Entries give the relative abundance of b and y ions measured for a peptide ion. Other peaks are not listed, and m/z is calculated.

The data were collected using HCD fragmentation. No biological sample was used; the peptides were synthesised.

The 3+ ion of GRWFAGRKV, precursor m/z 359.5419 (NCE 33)
(118.086, 55%) y1, (214.130, 95%) b2, (246.181, 26%) y2, (400.209, 49%) b3, (459.304, 91%) y4, (480.270, 8%) b8²⁺
(530.341, 100%) y5, (547.278, 39%) b4

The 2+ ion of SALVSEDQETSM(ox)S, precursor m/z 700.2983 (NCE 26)
(106.050, 1%) y1, (159.076, 13%) b2, (253.085, 33%) y2, (272.160, 100%) b3, (340.117, 24%) y3, (371.229, 43%) b4
(441.165, 21%) y4, (458.261, 7%) b5, (570.208, 9%) y5, (587.304, 5%) b6, (698.266, 5%) y6, (702.330, 4%) b7
(813.293, 9%) y7, (830.389, 6%) b8, (942.336, 4%) y8, (959.432, 12%) b9, (1029.368, 37%) y9, (1060.479, 8%) b10
(1128.436, 10%) y10, (1147.511, 3%) b11, (1241.520, 1%) y11

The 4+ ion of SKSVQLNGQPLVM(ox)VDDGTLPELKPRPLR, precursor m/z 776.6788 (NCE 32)
(175.119, 24%) y1, (216.134, 10%) b2, (385.256, 12%) y3, (402.235, 8%) b4, (407.725, 6%) b8²⁺, (440.298, 9%) y7²⁺
(471.754, 12%) b9²⁺, (520.280, 12%) b10²⁺, (530.293, 11%) b5, (553.346, 18%) y9²⁺, (569.325, 5%) y15³⁺, (576.822, 8%) b11²⁺
(609.888, 10%) y10²⁺, (626.356, 9%) b12²⁺, (638.410, 8%) y5, (643.377, 8%) b6, (688.922, 97%) y12²⁺, (721.405, 24%) y19³⁺
(746.436, 59%) y13²⁺, (757.420, 6%) b7, (803.949, 100%) y14²⁺, (853.483, 68%) y15²⁺, (927.001, 40%) y16²⁺, (942.500, 48%) b9
(976.535, 22%) y17²⁺, (1081.604, 11%) y19²⁺, (1152.637, 13%) b11

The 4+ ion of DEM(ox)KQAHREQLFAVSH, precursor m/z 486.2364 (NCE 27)
(156.077, 96%) y1, (171.592, 1%) y3²⁺, (207.111, 7%) y4²⁺, (243.109, 53%) y2, (245.077, 18%) b2, (280.645, 17%) y5²⁺
(337.187, 1%) y6²⁺, (338.159, 1%) b8³⁺, (342.177, 31%) y3, (360.155, 1%) b6²⁺, (381.173, 1%) b9³⁺, (392.112, 3%) b3
(408.548, 8%) y10³⁺, (413.214, 100%) y4, (423.860, 47%) b10³⁺, (432.227, 4%) y11³⁺, (461.554, 50%) b11³⁺, (465.738, 15%) y8²⁺
(474.913, 5%) y12³⁺, (510.577, 18%) b12³⁺, (517.611, 13%) y13³⁺, (520.207, 2%) b4, (534.256, 15%) b13³⁺, (543.788, 10%) y9²⁺
(560.283, 49%) y5, (566.623, 62%) y14³⁺, (571.256, 3%) b9²⁺, (596.290, 8%) b15³⁺, (609.637, 7%) y15³⁺, (612.318, 19%) y10²⁺
(635.286, 63%) b10²⁺, (647.836, 8%) y11²⁺, (673.367, 3%) y6, (691.828, 74%) b11²⁺, (711.865, 3%) y12²⁺, (765.362, 14%) b12²⁺
(800.880, 23%) b13²⁺, (850.415, 8%) b14²⁺

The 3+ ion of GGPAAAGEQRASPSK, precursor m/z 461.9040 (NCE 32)
(147.113, 77%) y1, (212.103, 47%) b3, (234.145, 24%) y2, (283.140, 59%) b4, (331.198, 87%) y3, (354.177, 44%) b5
(387.217, 45%) y7²⁺, (418.230, 20%) y4, (425.214, 17%) b6, (480.249, 49%) y9²⁺, (483.741, 12%) b11²⁺, (515.767, 84%) y10²⁺
(527.257, 61%) b12²⁺, (551.286, 98%) y11²⁺, (586.805, 26%) y12²⁺, (619.300, 15%) b14²⁺, (635.331, 39%) y13²⁺, (773.426, 29%) y7
(959.490, 100%) y9, (1030.528, 73%) y10

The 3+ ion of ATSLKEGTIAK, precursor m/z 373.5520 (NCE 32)
(147.113, 100%) y1, (166.121, 2%) y3²⁺, (173.092, 45%) b2, (218.150, 88%) y2, (251.155, 3%) b5²⁺, (331.234, 20%) y3
(373.208, 21%) b4, (373.724, 48%) y7²⁺, (430.266, 20%) y8²⁺, (432.282, 6%) y4, (473.782, 36%) y9²⁺, (489.303, 44%) y5
(501.303, 11%) b5, (524.306, 12%) y10²⁺, (618.346, 94%) y6, (630.346, 2%) b6, (687.367, 3%) b7, (746.441, 78%) y7
(859.525, 10%) y8, (901.499, 2%) b9